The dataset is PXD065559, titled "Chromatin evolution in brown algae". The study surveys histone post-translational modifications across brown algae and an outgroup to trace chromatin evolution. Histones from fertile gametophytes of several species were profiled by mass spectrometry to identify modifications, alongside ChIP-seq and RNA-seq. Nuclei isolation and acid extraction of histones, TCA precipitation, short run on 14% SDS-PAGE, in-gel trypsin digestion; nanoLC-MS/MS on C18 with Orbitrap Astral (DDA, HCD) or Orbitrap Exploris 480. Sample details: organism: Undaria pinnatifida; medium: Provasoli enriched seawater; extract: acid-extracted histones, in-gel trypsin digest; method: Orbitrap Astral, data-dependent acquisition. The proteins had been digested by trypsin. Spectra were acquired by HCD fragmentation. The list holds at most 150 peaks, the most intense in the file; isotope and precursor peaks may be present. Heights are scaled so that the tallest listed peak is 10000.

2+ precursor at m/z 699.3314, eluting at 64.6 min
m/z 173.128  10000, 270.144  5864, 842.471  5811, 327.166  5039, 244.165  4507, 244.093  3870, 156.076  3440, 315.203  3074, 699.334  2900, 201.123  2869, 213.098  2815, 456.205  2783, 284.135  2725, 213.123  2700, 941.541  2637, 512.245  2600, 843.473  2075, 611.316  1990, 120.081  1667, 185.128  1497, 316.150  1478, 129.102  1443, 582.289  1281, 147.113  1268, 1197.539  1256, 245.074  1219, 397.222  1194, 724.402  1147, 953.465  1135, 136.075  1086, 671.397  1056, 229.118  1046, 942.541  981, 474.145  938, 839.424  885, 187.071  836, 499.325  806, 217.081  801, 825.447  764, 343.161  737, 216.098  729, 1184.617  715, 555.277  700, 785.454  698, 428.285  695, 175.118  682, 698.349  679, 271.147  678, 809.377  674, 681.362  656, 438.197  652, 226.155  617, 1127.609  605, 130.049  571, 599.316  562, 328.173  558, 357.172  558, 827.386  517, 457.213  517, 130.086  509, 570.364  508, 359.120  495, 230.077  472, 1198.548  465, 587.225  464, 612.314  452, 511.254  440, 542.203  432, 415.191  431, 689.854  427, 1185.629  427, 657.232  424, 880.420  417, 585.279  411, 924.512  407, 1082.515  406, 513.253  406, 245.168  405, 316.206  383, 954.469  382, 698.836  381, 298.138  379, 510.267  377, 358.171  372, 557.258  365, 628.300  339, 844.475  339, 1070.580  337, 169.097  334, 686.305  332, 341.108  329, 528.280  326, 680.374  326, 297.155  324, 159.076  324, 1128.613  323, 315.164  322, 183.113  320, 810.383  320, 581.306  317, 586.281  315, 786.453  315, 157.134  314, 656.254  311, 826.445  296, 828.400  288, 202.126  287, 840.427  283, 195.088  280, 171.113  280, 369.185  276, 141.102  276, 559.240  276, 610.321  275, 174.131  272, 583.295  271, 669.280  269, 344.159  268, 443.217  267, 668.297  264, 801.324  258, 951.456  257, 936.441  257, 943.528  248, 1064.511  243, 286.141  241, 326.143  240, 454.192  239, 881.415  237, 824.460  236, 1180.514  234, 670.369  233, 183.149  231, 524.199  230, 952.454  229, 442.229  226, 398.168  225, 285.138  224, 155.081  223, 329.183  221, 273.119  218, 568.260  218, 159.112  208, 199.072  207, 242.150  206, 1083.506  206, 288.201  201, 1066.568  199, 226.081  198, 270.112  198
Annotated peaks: y1 +H (156.08) | y2 +G (213.10) | y3 +A (284.14) | y4 +I (397.22) | y5 +D (512.25) | y6 +V (611.32) | y7 +L (724.40) | y8 +D (839.42) | y9 +N (953.47) | y10 +E (1082.52) | y11 +D (1197.54) | b2 +SL (201.12) | b3 +D (316.15) | b5 +EN (559.24) | y2-H2O (195.09) | y6-H2O 2+ (297.16) | y9-NH3 (936.44) | y10-H2O (1064.51) | y11-NH3 (1180.51) | b2-H2O (183.11) | b3-H2O (298.14) | b5-NH3 (542.20) | b6-H2O (656.25) | b6-NH3 (657.23) | a2 (173.13) | p 2+ (699.33) | int(IAG) (242.15) | int(DEN-H2O) (341.11) | int(NDL) (343.16) | int(DEN) (359.12) | int(NDLV) (442.23) | int(DLVD) (443.22) | int(DEND) (474.15) | a2 isotope (174.13) | b2 isotope (202.13) | y3 isotope (285.14) | y5 isotope (513.25) | y6 isotope (612.31) | y8 isotope (840.43) | y9 isotope (954.47) | y11 isotope (1198.55)
ID: SLDENDLVDIAGH [secure, 99%]
Modified residues: none
Formula: C58H92N16O24
Calculated monoisotopic mass: 1396.6470 Da
Error: +0.9 ppm
Intensity explained: 35%
Cleavages seen: 11 of 12
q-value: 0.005
Specificity: one end was not made by the enzyme
Order not shown by the fragments: S1-L2